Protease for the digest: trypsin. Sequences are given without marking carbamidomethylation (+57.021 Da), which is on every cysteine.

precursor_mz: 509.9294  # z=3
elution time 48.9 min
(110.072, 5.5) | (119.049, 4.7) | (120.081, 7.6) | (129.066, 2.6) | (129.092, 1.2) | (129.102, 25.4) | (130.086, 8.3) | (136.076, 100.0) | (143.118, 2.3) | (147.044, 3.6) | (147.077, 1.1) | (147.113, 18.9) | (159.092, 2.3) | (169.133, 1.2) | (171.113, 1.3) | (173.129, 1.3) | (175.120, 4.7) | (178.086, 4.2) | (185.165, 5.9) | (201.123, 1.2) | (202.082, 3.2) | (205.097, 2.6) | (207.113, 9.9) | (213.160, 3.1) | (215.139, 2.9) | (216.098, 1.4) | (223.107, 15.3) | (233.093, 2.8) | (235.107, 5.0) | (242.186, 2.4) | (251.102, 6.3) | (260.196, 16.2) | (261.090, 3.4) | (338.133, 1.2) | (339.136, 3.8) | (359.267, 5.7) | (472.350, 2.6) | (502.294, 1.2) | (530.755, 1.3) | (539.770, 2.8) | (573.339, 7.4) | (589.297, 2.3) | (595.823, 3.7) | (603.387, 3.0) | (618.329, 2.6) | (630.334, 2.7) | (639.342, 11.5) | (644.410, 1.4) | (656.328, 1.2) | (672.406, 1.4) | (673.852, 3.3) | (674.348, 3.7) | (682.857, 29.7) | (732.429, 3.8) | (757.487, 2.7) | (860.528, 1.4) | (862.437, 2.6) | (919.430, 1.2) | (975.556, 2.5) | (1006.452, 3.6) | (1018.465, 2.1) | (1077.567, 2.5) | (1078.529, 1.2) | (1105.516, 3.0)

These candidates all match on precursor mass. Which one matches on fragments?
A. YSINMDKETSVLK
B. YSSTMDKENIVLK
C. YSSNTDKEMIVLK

C
Matched ions (b and y): 6 for A, 9 for B and 13 for C.

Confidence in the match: 99%
Peaks accounted for: {"y1-H2O": 129.10, "y1-NH3": 130.09, "imm(Y)": 136.08, "y1": 147.11, "internal IV-CO": 185.17, "internal SN": 202.08, "internal IV": 213.16, "internal NT": 216.10, "a2": 223.11, "b2-H2O": 233.09, "y2-H2O": 242.19, "b2": 251.10, "y2": 260.20, "internal EM": 261.09, "b3": 338.13, "y3": 359.27, "y4": 472.35, "y10++": 595.82, "y5": 603.39, "y11-H2O++": 630.33, "y11++": 639.34, "y12-H2O++": 673.85, "y12-NH3++": 674.35, "y12++": 682.86, "y6": 732.43, "y7": 860.53, "y8": 975.56}